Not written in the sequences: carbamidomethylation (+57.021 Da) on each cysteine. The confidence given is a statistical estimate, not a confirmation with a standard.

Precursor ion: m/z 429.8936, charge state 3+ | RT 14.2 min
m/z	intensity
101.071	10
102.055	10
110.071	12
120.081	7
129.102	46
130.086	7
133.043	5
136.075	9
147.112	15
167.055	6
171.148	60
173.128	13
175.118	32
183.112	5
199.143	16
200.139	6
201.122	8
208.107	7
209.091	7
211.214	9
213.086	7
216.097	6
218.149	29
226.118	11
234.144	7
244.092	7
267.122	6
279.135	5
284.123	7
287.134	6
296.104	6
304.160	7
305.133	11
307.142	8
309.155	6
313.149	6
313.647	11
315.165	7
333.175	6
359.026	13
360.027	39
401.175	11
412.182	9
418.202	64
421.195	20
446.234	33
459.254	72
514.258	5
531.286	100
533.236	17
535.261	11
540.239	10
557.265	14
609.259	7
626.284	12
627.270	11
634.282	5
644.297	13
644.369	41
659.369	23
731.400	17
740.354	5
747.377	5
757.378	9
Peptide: KADNQSLINER, 99%
Modified residues: none
Chemical formula: C52H90N18O20
Calculated mass: 1286.6579 Da
Mass error: +0.8 ppm
Intensity explained: 42%
Bonds covered: 8 of 10
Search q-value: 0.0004
Protein match: GRIP and coiled-coil domain-containing protein 2-like (LOC116301995, A0A6P8IJG5)
Neutral mass: 1286.659 Da
Peptide ends: one end was not made by the enzyme
Identified fragments: y4 at 531.286 | y3 at 418.202 | y5 at 644.369 | y1 at 175.118 | y6 at 731.400 | b5 at 557.265 | b6 at 644.297 | b6-H2O at 626.284 | b6-NH3 at 627.270 | y3-NH3 at 401.175 | b6-H2O^2 at 313.647 | Imm-Q at 101.071 | Imm-E at 102.055 | b5-NH3 at 540.239 | b7 at 757.378 | b4-NH3 at 412.182 | y2 at 304.160 | b3 at 315.165 | y2-NH3 at 287.134 | b2 at 200.139 | y4-NH3 at 514.258 | b7-NH3 at 740.354 | b5^2 at 279.135 | b2-NH3 at 183.112

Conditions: The sample derives from Actinia fragacea. enzyme=trypsin. The instrument was Q Exactive HF.